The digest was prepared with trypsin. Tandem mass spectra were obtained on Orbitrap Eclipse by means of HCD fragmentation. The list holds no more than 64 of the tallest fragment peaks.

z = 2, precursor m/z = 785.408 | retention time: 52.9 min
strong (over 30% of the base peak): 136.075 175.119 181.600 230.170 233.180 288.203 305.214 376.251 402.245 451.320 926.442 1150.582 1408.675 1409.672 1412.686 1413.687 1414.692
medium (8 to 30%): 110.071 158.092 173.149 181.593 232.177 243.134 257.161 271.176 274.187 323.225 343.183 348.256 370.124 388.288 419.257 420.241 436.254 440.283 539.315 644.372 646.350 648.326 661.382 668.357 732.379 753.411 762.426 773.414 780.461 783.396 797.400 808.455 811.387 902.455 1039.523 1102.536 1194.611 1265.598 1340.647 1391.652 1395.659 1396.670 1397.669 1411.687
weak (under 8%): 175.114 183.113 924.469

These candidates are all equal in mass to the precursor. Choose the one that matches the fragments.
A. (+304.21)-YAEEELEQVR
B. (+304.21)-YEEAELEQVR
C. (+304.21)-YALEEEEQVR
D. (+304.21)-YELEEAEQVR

Option A. b and y ions that find a matching peak: 12 for A, 9 for B, 6 for C and 5 for D.

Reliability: very strong
Ions assigned: 175.119 y1 +R | 274.187 y2 +V | 402.245 y3 +Q | 644.372 y5 +LE | 773.414 y6 +E | 902.455 y7 +E | 1102.536 y9 +AE | 539.315 b2 +(+304.21)-YA | 668.357 b3 +E | 797.400 b4 +E | 926.442 b5 +E | 1039.523 b6 +L | 158.092 y1-NH3 | 257.161 y2-NH3 | 440.283 a1 | 136.075 Imm-Y | 305.214 intact tag